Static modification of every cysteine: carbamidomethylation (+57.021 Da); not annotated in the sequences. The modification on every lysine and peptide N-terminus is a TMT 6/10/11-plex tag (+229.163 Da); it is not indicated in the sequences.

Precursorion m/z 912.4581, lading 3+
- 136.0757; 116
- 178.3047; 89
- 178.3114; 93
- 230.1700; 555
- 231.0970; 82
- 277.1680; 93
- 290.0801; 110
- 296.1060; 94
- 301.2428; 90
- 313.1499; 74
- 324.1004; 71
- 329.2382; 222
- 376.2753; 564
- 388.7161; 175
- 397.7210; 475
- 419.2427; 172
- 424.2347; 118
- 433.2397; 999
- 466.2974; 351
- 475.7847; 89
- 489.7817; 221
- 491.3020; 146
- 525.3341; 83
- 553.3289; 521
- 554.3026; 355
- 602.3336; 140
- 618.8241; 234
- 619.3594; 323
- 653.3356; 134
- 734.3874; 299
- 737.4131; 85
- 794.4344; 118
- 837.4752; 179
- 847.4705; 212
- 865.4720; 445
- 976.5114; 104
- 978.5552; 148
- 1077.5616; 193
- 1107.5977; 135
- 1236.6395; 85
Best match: VHSPSGALEECYVTEIDQDK, very strong
Molecular formula: C112[13C]8H189N27[15N]2O41S
Calculated mass: 2734.3526 Da
Share of listed intensity explained: 93%
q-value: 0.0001
Observed mass: 2734.352 Da
Order not shown by the fragments: P4-S5, C11-V13
Ion assignments:
- immonium Y, 136.0757
- whole tag, 230.1700
- TE internal, 231.0970
- b3^2, 277.1680
- EC internal, 290.0801
- CY-CO internal, 296.1060
- a1, 301.2428
- PSGA internal, 313.1499
- CY internal, 324.1004
- b1, 329.2382
- y1, 376.2753
- b6-H2O^2, 388.7161
- b6^2, 397.7210
- y5^2, 424.2347
- b7^2, 433.2397
- b2, 466.2974
- b8^2, 489.7817
- y2, 491.3020
- a3, 525.3341
- b3, 553.3289
- b9^2, 554.3026
- y3-NH3, 602.3336
- b10^2, 618.8241
- y3, 619.3594
- y4, 734.3874
- b5, 737.4131
- b6, 794.4344
- a7, 837.4752
- y5, 847.4705
- b7, 865.4720
- y6, 976.5114
- b8, 978.5552
- y7, 1077.5616
- b9, 1107.5977
- b10, 1236.6395

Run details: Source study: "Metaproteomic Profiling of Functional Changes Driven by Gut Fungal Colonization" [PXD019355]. Sample organism: Mus musculus. Cleavage enzyme: trypsin. Instrument used: Orbitrap Fusion Lumos. Fragmentation used: HCD.